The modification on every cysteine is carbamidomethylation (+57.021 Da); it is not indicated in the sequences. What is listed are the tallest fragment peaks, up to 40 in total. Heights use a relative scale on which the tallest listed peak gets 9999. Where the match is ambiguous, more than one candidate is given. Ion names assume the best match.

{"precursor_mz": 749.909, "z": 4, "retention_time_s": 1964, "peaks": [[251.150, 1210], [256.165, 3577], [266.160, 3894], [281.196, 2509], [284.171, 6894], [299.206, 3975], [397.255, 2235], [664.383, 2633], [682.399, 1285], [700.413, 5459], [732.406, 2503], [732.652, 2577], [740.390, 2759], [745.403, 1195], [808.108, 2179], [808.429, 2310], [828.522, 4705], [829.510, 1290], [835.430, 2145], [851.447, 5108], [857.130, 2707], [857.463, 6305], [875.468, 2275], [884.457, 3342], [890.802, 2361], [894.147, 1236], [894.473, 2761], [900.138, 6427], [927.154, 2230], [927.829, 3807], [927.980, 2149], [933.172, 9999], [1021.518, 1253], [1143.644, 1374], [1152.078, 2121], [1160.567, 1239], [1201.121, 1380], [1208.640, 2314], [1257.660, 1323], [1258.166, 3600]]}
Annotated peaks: 251.150 internal-LH, 266.160 y2-H2O, 281.196 b3-H2O, 284.171 y2, 299.206 b3, 397.255 y3, 664.383 y11 2+, 700.413 y6, 732.406 y19 3+, 745.403 prec-H2O 4+, 808.108 y21 3+, 828.522 y7, 835.430 b15 2+, 857.130 y22 3+, 857.463 y22 3+ iso1, 900.138 y23 3+, 927.980 b17 2+, 933.172 y24 3+
Top candidate: AKVEFNIRKPNEGADGQWKKGFVLHK
Confidence: 0.90
Modified residues: none; Explained intensity: 57%; Organism: Homo sapiens; Observed mass: 2995.607 Da; Residues whose order the peaks leave open: A1-K2, N6-I7, R8-D15, G16-Q17, W18-K19, G21-V23, H25-K26

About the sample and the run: Source organism: Homo sapiens. Sample details: clinical group: rheumatoid arthritis; material: CD14+ monocytes; method: LC-MS/MS Q Exactive. Enzyme: trypsin. These are HCD spectra.